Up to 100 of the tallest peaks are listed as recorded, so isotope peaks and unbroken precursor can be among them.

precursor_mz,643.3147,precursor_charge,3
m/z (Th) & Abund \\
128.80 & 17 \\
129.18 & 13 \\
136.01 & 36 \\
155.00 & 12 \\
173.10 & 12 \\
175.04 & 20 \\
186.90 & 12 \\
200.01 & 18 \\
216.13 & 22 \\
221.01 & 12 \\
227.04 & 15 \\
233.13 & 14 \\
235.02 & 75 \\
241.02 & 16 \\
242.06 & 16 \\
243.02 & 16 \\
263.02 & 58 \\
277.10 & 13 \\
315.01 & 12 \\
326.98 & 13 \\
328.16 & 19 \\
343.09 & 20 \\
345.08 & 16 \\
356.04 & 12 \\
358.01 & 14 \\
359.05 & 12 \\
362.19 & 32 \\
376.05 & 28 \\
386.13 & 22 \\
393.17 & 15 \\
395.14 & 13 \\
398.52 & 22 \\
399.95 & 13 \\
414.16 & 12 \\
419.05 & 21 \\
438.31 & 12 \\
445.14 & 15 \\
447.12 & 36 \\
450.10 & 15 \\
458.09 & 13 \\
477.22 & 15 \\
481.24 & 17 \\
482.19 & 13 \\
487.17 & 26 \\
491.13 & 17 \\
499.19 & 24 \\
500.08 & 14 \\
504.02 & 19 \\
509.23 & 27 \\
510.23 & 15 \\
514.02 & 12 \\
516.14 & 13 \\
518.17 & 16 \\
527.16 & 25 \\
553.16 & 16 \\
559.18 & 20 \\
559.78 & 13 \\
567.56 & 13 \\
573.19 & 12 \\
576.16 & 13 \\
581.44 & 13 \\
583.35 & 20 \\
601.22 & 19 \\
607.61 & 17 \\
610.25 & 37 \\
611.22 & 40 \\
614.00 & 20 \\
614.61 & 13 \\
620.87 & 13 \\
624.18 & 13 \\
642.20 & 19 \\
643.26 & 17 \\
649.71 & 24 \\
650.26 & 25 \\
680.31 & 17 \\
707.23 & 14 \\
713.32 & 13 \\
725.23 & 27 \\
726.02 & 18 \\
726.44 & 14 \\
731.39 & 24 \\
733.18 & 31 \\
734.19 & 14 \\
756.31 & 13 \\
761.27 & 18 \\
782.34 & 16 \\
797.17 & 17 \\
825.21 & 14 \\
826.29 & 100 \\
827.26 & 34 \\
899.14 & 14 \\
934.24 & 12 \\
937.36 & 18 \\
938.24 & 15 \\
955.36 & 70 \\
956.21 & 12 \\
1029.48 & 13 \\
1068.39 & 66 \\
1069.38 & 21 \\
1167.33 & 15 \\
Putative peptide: DFLAAGADVIETDTFGGTK
Reliability: near certain
Modified residues: none; Formula: C85H130N20O31; Theoretical neutral mass: 1926.9211 Da; Precursor mass error: +0.6 ppm; Matched intensity: 36%; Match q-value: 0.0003; Residues the ladder does not order: D1-F2, G6-D8, G16-K19
Matched peaks: 826.29 -> y8+, 235.02 -> a2+, 955.36 -> y9+, 1068.39 -> y10+, 263.02 -> b2+, 610.25 -> y6+, 447.12 -> b4+, 827.26 -> y8+ iso1, 362.19 -> y4+, 376.05 -> b3+, 725.23 -> y7+, 509.23 -> y5+, 487.17 -> b10++, 1069.38 -> y10+ iso1, 761.27 -> b8+, 491.13 -> y5-H2O+, 518.17 -> b5+, 345.08 -> y4-NH3+, 707.23 -> y7-H2O+, 956.21 -> y9+ iso1

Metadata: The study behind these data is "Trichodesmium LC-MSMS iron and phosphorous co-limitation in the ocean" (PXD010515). The sample under study is from Trichodesmium erythraeum IMS101. The sample: strain: IMS101. The protease here was trypsin. Instrument for these spectra: Orbitrap Fusion. Fragment tolerance: 0.5 m/z.